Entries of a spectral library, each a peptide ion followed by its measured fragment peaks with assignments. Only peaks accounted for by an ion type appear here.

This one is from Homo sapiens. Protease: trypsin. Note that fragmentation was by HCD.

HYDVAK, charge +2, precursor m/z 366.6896
110.072 100 immonium H
129.103 62 y1-H2O
130.087 53 y1-NH3
136.077 3 immonium Y
147.114 55 y1
200.141 5 y2-H2O
218.151 29 y2
273.136 37 a2
279.099 12 internal YD
286.144 3 internal DVA
301.131 52 b2
317.221 25 y3
378.168 18 internal YDV
398.149 72 b3-H2O
416.160 56 b3
432.248 11 y4
487.230 15 a4
515.230 46 b4
558.274 5 a5
586.263 20 b5
595.313 36 y5
ID confidence: firm, 98%

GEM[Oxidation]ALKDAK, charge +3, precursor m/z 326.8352
102.055 25 immonium E
129.102 100 y1-H2O
130.086 27 y1-NH3
147.113 42 y1
159.076 69 a2
187.071 22 b2
191.085 10 internal M[Oxidation]A-CO
200.139 8 y2-H2O
218.150 66 y2
219.080 8 internal M[Oxidation]A
222.626 7 y4-NH3(2+)
242.186 6 internal LK
244.129 5 internal KD
287.682 6 y5(2+)
315.165 6 y3-H2O
323.200 15 y6(2+)
332.164 7 internal M[Oxidation]AL
333.177 44 y3
334.107 8 b3
364.718 20 y7-CH4SO(2+)
396.717 17 y7(2+)
428.250 8 internal ALKD
452.235 5 y8-H2O(2+)
461.272 15 y4
574.356 9 y5
645.393 10 y6
ID confidence: firm, 99%